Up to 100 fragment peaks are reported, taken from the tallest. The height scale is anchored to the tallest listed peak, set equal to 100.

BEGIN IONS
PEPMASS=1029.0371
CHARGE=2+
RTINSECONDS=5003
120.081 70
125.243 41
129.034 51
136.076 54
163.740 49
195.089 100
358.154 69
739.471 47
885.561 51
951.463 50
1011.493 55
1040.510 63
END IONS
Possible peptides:
- GHYTEGAELVDGVLDVVRK, 60%
Measured neutral mass: 2056.060 Da
Fragment ions: 885.561: y8; 195.089: b2; 358.154: b3; 136.076: imm Y

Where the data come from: Proteins were digested with trypsin. MS/MS acquired on Q Exactive HF.